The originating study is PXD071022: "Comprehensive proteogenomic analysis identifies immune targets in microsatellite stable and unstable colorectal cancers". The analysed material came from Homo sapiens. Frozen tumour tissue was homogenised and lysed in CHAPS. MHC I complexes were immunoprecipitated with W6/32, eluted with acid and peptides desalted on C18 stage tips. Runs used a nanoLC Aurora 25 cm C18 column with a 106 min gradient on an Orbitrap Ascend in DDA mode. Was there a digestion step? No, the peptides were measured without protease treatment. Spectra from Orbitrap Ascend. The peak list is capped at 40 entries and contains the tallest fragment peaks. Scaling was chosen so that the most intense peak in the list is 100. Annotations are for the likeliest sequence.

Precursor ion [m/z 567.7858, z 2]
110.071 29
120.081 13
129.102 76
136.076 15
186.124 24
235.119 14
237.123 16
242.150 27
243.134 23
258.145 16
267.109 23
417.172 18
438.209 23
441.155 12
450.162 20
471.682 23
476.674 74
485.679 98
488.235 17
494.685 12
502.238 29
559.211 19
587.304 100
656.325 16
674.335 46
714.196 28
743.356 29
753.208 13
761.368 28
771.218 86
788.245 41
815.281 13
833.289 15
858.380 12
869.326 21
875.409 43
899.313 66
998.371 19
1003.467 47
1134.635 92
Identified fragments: 242.150 y2-H2O, 243.134 y2-NH3, 258.145 b2, 417.172 int SSNQ, 438.209 b8++, 488.235 b4, 502.238 b9++, 587.304 b5, 656.325 b6-H2O, 674.335 b6, 743.356 b7-H2O, 761.368 b7, 858.380 b8-NH3, 875.409 b8, 1003.467 b9
Peptide call: KETEVSSNQL
Probability: 99%
Lower-ranked matches: n/a
PTMs: none; Chemical formula: C46H79N13O20; Calculated monoisotopic mass: 1133.5564 Da; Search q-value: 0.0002; Protein's organism: Homo sapiens; Precursor neutral mass: 1133.557 Da; Residues the ladder does not order: K1-E2, T3-E4